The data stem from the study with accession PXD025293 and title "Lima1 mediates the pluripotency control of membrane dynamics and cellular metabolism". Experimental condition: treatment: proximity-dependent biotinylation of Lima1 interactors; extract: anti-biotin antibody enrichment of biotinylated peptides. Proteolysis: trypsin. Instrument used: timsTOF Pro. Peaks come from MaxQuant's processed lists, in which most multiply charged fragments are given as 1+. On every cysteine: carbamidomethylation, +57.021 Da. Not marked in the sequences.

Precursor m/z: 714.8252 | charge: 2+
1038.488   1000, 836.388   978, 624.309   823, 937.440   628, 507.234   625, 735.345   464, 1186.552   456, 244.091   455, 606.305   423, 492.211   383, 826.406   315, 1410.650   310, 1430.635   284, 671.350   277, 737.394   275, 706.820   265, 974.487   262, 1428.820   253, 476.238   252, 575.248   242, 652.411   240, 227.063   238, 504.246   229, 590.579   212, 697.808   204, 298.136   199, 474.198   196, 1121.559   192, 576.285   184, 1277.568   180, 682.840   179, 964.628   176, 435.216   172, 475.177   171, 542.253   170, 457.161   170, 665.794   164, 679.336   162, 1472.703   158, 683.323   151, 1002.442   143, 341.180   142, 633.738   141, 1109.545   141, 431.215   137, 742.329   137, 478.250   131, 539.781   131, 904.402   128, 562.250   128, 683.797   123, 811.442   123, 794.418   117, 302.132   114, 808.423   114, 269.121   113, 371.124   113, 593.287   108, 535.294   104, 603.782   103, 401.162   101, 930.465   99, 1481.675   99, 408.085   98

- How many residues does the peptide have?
  Peptide length = 12 residues.

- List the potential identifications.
  DQFTTTEVNM(+15.99)AR
Est. probability: 99%

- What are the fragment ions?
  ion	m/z
b2-NH3	227.063
b2	244.091
int(TTEV)	431.215
b4-H2O	474.198
b4-NH3	475.177
b4	492.211
y4	507.234
b5-H2O	575.248
y10++	593.287
y5	606.305
y6-CH4SO	671.350
y6	735.345
y7	836.388
b8-H2O	904.402
y8	937.440
y9-CH4SO	974.487
y9	1038.488
y10-CH4SO	1121.559

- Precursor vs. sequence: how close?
  Calculated m/z: 714.8248; error: +0.5 ppm.

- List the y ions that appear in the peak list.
  y4, y5, y6, y7, y8, y9 and y10.

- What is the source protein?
  Prefoldin subunit 3 (Vbp1, P61759), residues 166 to 177.